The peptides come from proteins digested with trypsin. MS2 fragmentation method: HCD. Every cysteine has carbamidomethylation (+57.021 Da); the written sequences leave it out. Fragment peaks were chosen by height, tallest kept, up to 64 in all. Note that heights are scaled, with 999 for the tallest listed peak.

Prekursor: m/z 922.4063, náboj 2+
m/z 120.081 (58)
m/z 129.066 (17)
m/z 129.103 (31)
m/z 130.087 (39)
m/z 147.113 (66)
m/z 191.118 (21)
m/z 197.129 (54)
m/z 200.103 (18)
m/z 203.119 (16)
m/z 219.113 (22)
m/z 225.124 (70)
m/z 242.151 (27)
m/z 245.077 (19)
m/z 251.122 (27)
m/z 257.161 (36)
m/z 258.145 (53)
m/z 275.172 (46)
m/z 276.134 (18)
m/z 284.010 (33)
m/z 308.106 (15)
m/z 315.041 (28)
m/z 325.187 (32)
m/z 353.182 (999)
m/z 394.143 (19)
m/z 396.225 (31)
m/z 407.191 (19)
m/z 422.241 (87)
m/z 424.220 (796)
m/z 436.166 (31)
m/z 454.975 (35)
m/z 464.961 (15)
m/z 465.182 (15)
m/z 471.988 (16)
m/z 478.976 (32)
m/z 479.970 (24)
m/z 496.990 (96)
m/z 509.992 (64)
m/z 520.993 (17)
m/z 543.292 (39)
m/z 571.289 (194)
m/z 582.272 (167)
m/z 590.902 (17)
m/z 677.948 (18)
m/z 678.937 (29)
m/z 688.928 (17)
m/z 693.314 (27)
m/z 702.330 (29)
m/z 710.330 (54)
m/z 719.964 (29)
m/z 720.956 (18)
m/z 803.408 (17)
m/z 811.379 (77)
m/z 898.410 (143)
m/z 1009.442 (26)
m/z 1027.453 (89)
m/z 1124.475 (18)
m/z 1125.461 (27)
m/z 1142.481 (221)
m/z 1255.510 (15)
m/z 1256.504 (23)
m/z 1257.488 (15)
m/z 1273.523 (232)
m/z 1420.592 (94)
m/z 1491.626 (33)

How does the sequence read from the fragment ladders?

The precursor, m/z 922.4063 with charge state 2+, has neutral mass 1842.798 Da.

y ladder as read from the C-terminus, with water plus a proton (19.018) as the base:
y1 147.113: +128.095 = K
y2 275.172: +128.059 = Q
y3 422.241: +147.069 = F
y4 582.272: +160.031 = C(+57.02)
y5 710.330: +128.058 = Q
y6 811.379: +101.049 = T
y7 898.410: +87.031 = S
y8 1027.453: +129.043 = E
y9 1142.481: +115.028 = D
y10 1273.523: +131.042 = M
y11 1420.592: +147.069 = F
y12 1491.626: +71.034 = A
Step from the final y ion to the whole peptide (MH+): 352.18 = residues not identified by this step

Start at 1.007 (a proton) and follow the b series from the N-terminus:
b ion 225.124: +224.117 = residues not identified by this step
b ion 353.182: +128.058 = Q
b ion 424.220: +71.038 = A
b ion 571.289: +147.069 = F
b ion 702.330: +131.041 = M

Combined: <224.117>QAFMDESTQCFQK. These steps give only the mass of each gap.

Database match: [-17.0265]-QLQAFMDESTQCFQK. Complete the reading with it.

224.117: [-17.0265]-QL, 224.116 by calculation
The whole peptide comes to 1842.792 Da, against 1842.798 measured.

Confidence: 0.99
Explained peaks:
- 120.081: imm(F)
- 129.103: y1-H2O
- 130.087: y1-NH3
- 147.113: y1
- 191.118: int(AF-CO)
- 197.129: a2
- 200.103: int(QA)
- 219.113: int(AF)
- 225.124: b2
- 242.151: int(LQ)
- 245.077: int(DE)
- 257.161: y2-H2O
- 258.145: y2-NH3
- 275.172: y2
- 276.134: int(FQ)
- 308.106: int(CF)
- 325.187: a3
- 353.182: b3
- 394.143: int(FMD)
- 396.225: a4
- 407.191: b4-NH3
- 422.241: y3
- 424.220: b4
- 436.166: int(QCF)
- 465.182: int(AFMD)
- 543.292: a5
- 571.289: b5
- 582.272: y4
- 702.330: b6
- 710.330: y5
- 811.379: y6
- 898.410: y7
- 1009.442: y8-H2O
- 1027.453: y8
- 1124.475: y9-H2O
- 1125.461: y9-NH3
- 1142.481: y9
- 1255.510: y10-H2O
- 1256.504: y10-NH3
- 1273.523: y10
- 1420.592: y11
- 1491.626: y12